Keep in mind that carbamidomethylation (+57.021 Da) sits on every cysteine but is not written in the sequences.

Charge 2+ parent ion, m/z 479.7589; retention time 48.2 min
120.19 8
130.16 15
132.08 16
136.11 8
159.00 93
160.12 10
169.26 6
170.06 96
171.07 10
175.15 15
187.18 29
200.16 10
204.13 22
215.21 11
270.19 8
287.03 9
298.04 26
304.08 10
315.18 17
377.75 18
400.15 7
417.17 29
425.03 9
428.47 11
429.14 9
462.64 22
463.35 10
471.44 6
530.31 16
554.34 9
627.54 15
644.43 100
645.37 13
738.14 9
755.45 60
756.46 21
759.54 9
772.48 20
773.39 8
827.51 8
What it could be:
1) WQNILER - 0.99
Modified residues: none
Elemental formula: C43H67N13O12
Theoretical neutral mass: 957.5032 Da
Cleavages seen: 6 of 6
Source protein: CTP synthase (pyrG, B7KUU9)
Neutral mass: 957.503 Da
Order taken from the database: none
Assignments:
120.19 8 ?
130.16 15 ?
132.08 16 ?
136.11 8 ?
159.00 93 ?
160.12 10 ?
169.26 6 ?
170.06 96 ?
171.07 10 ?
175.15 15 y(1)
187.18 29 ?
200.16 10 ?
204.13 22 ?
215.21 11 ?
270.19 8 ?
287.03 9 ?
298.04 26 ?
304.08 10 y(2)
315.18 17 b(2)
377.75 18 ?
400.15 7 y(3)-NH3
417.17 29 y(3)
425.03 9 ?
428.47 11 ?
429.14 9 b(3)
462.64 22 ?
463.35 10 ?
471.44 6 ?
530.31 16 y(4)
554.34 9 ?
627.54 15 ?
644.43 100 y(5)
645.37 13 y(5) 13C
738.14 9 ?
755.45 60 y(6)-NH3
756.46 21 y(6)-NH3 13C
759.54 9 ?
772.48 20 y(6)
773.39 8 y(6) 13C
827.51 8 ?

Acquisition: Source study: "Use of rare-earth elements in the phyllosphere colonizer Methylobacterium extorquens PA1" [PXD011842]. Sample from Methylorubrum extorquens PA1. Recorded for this sample: strain: PA1; material: bacterial cells. The protease here was trypsin. Instrument: Orbitrap Fusion (fragmentation by HCD). The fragment scans are low resolution (about ±0.5 m/z).